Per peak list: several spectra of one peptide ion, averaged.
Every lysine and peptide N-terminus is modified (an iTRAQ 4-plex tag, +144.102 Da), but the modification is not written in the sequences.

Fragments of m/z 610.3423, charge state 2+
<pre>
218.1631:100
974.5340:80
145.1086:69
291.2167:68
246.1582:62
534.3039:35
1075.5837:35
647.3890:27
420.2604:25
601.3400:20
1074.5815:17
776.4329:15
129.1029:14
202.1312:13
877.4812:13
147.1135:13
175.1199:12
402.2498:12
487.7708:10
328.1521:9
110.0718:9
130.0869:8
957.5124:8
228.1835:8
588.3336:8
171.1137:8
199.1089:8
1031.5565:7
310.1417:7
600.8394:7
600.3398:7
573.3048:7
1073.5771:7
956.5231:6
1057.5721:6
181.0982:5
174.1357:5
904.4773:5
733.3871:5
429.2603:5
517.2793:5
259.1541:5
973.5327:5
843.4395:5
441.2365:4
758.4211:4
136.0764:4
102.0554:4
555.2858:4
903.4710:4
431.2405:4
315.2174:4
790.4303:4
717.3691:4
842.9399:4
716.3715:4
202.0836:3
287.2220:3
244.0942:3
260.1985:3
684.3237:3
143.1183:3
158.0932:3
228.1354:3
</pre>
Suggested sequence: TPTELNEK
Estimated probability: 99%
Chemical formula: C47[13C]6H90N12[15N]2O18
Matched intensity: 72%
Order not shown by the fragments: none
Ion assignments:
* 291.22 = y1
* 420.26 = y2
* 534.30 = y3
* 647.39 = y4
* 776.43 = y5
* 877.48 = y6
* 974.53 = y7
* 487.77 = y7++
* 246.16 = b1
* 573.30 = b4
* 402.25 = y2-H2O
* 517.28 = y3-NH3
* 758.42 = y5-H2O
* 956.52 = y7-H2O
* 957.51 = y7-NH3
* 218.16 = a1
* 315.22 = a2
* 601.34 = prec-H2O++
* 171.11 = int. PT-CO
* 181.10 = int. PT-H2O
* 199.11 = int. PT
* 228.14 = int. LN
* 244.09 = int. NE
* 310.14 = int. PTE-H2O
* 328.15 = int. PTE
* 441.24 = int. PTEL
* 555.29 = int. PTELN
* 684.32 = int. PTELNE
* 102.06 = Imm-E
* 145.11 = whole tag

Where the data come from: Taxonomy: Plasmodium falciparum. MS/MS fragmentation: HCD.